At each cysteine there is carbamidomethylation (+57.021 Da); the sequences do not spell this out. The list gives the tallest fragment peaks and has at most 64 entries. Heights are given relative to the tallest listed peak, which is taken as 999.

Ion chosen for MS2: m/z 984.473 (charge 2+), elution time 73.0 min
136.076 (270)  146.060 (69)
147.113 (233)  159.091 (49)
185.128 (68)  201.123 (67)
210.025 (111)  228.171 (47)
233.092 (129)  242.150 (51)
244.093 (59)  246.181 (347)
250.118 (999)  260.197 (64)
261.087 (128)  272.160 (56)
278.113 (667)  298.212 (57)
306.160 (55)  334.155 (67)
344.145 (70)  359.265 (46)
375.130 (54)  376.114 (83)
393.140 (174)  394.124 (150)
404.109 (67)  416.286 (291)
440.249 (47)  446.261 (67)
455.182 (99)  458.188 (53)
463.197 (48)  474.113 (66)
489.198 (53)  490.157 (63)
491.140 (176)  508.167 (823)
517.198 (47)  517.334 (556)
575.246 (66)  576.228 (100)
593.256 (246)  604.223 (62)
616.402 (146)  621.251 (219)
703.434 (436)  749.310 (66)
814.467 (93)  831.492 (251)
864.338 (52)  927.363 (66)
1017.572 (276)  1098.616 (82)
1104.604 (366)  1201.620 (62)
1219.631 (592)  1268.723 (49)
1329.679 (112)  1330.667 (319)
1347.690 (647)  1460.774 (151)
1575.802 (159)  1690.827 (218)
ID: NYDDIQDSWQSVTGIVK
Chance of being right: 0.99
Theoretical neutral mass: 1966.9272 Da | Intensity explained: 87% | Backbone bonds with an ion: 15 of 16 | Protein match: Alpha-galactosidase (PLOB_00018849, A0ABN8NK64) | Location: 224-240 | Observed mass: 1966.931 Da | Order not shown by the fragments: N1-Y2
Fragment annotation:
136.076: immonium Y
147.113: y1
159.091: immonium W
201.123: internal VT
228.171: y2-H2O
242.150: internal IQ
244.093: internal QD
246.181: y2
250.118: a2
261.087: b2-NH3
272.160: internal TGI
278.113: b2
344.145: internal DDI
359.265: y3
375.130: b3-H2O
376.114: b3-NH3
393.140: b3
394.124: internal YDD
416.286: y4
490.157: b4-H2O
491.140: b4-NH3
508.167: b4
517.334: y5
593.256: a5
604.223: b5-NH3
616.402: y6
621.251: b5
703.434: y7
749.310: b6
814.467: y8-NH3
831.492: y8
864.338: b7
1017.572: y9
1104.604: y10
1201.620: y11-H2O
1219.631: y11
1329.679: y12-H2O
1330.667: y12-NH3
1347.690: y12
1460.774: y13
1575.802: y14
1690.827: y15

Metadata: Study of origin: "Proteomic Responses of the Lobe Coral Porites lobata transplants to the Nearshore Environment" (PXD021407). The sample is from Porites lobata. Coral host S9 fraction in 6 M urea, centrifuged to remove zooxanthellae; reduced, alkylated, trypsin-digested; nanoLC C18 (5-35% acetonitrile, 90 min) on Q Exactive, top-20 DDA, triplicate injections, QC every 5th injection. Sample details: material: coral fragment; extract: host S9 post-mitochondrial protein fraction, tryptic digest. The proteins underwent trypsin digestion. MS2 spectra: HCD, acquired on Q Exactive.